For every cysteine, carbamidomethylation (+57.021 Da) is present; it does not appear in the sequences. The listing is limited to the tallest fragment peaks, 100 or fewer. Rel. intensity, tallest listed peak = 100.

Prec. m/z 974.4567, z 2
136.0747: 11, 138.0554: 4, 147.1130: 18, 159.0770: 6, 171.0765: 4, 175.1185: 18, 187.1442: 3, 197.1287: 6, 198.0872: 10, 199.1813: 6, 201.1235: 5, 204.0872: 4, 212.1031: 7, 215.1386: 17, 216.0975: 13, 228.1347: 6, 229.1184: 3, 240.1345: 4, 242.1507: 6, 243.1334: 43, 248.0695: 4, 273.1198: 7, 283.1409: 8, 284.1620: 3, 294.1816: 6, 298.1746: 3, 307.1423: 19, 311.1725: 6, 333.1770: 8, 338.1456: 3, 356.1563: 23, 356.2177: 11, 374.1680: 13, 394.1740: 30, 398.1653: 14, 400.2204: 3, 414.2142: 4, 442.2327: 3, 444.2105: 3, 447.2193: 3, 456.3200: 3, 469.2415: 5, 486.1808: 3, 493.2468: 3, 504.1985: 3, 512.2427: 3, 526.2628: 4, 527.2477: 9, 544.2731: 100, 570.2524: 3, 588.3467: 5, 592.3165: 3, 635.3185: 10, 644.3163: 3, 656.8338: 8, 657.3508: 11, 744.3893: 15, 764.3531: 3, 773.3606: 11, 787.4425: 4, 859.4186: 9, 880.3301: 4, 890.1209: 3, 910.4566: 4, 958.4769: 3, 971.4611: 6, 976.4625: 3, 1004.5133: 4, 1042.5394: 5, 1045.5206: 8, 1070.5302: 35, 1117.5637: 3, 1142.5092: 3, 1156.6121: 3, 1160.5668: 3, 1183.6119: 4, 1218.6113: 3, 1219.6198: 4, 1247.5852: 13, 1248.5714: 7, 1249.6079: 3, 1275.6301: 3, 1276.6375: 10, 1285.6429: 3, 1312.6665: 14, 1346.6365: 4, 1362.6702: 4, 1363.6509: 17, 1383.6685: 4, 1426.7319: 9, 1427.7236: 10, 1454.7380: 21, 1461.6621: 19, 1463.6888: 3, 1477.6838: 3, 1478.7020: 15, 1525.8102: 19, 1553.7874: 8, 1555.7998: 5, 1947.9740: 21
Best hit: SANTIDVSDSVDSLPNADK
Estimated probability: 99%
Modified residues: none | Monoisotopic mass: 1946.9069 Da | Bonds covered: 15 of 18 | Protein: Glycylpeptide N-tetradecanoyltransferase (A0A3Q0KKD2) | Residues: 16-34 | Protein's organism: Schistosoma mansoni | Neutral mass: 1946.899 Da | Stretches of unproven order: S1-A2, S8-D9, A17-D18
Peak labels: y1 147.11, b2 159.08, b3 273.12, internal-PNA 283.14, internal-SLP 298.17, y3 333.18, b4-H2O 356.16, b4 374.17, internal-PNAD 398.17, internal-ANTI 400.22, internal-NTID 444.21, y4 447.22, b5-H2O 469.24, y5-H2O 526.26, y5-NH3 527.25, y5 544.27, y6 657.35, y7 744.39, y8 859.42, y9 958.48, y10 1045.52, y12 1247.59, y13 1346.64, y14 1461.66
Another precursor seems to contribute: LELIDSGTNSEAQTQALR [z=2] - y1 175.12, b2 243.13, b3 356.22, y5 588.35, y7 787.44, y10 1117.56, y11 1218.61, y12 1275.63, y13 1362.67, y14 1477.68

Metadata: The sample under study is from Schistosoma mansoni. Sample conditions: material: male posterior third (back end); time: adult, 45 days after mouse infection; sex: male. The proteins were cleaved with trypsin.